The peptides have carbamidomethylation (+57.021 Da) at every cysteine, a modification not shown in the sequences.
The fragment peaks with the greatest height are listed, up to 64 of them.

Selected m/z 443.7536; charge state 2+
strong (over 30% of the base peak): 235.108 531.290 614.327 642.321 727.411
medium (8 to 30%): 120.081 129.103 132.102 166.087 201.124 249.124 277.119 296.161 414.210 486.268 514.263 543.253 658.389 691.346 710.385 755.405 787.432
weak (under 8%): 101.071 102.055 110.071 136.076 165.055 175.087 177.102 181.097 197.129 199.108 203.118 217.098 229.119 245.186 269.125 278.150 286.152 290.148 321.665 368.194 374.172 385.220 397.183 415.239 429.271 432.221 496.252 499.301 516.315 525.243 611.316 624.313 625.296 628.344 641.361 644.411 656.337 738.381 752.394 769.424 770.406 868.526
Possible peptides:
- VEREQLL - 99%
Share of listed intensity explained: 60% | Backbone bonds with an ion: 6 of 6 | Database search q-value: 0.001 | Measured neutral mass: 885.493 Da | Specificity: one end was not made by the enzyme
Assignments:
132.102,y1
245.186,y2
658.389,y5
787.432,y6
229.119,b2
385.220,b3
514.263,b4
642.321,b5
321.665,b5++
755.405,b6
641.361,y5-NH3
769.424,y6-H2O
770.406,y6-NH3
368.194,b3-NH3
496.252,b4-H2O
249.124,b4-NH3++
624.313,b5-H2O
625.296,b5-NH3
738.381,b6-NH3
201.124,a2
486.268,a4
614.327,a5
727.411,a6
414.210,int(REQ)
543.253,int(EREQ)
101.071,Imm-Q
102.055,Imm-E

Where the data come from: Sample: Caenorhabditis elegans. Conditions of this sample: strain: syp-4::ha(ie29); gfp::cosa-1(meIs8); genotype: HA-tagged SYP-4, GFP-tagged COSA-1; material: meiotic nuclei from germline; time: young adult (48 hours after L1); medium: peptone-enriched nematode growth medium with E. coli OP50; treatment: bait: anti-HA antibody (SYP-4::HA); extract: anti-HA immunoprecipitation, in-gel digestion. The enzyme used for digestion was chymotrypsin.